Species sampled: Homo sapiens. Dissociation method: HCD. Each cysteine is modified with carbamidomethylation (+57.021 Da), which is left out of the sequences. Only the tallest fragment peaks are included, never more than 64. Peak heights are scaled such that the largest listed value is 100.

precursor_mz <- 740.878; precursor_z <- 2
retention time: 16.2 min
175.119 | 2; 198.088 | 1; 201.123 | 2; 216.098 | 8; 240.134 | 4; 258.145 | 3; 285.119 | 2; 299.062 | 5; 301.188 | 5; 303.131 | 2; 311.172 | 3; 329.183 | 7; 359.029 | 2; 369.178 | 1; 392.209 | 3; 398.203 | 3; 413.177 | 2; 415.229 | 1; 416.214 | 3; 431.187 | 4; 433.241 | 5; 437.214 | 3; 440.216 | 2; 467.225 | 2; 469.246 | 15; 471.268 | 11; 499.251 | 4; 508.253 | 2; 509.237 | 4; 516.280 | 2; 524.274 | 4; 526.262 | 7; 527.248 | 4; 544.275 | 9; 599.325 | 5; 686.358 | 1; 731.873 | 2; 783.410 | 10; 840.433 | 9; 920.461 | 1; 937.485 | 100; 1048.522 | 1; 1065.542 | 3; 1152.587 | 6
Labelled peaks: 175.119 (y1), 198.088 (internal SQ-H2O), 201.123 (b2), 216.098 (internal SQ), 240.134 (b3-H2O), 258.145 (b3), 301.188 (a4), 303.131 (internal SGAS), 311.172 (b4-H2O), 329.183 (b4), 392.209 (y8++), 398.203 (b5-H2O), 416.214 (b5), 467.225 (internal PGPSGA), 469.246 (y10++), 471.268 (y4), 516.280 (a6), 524.274 (y11-H2O++), 526.262 (b6-H2O), 527.248 (b6-NH3), 544.275 (b6), 599.325 (y6), 686.358 (y7), 731.873 (precursor-H2O++), 783.410 (y8), 840.433 (y9), 920.461 (y10-NH3), 937.485 (y10), 1048.522 (y11-NH3), 1065.542 (y11)
Peptide matches:
  LSGASQPGPSGAPAQR - 99%
PTMs: none; Elemental formula: C61H101N21O22; Theoretical neutral mass: 1479.7430 Da; Taxon: Homo sapiens; Neutral mass: 1479.741 Da; Order not fixed by the main ion series: L1-S2, G11-A12, P13-Q15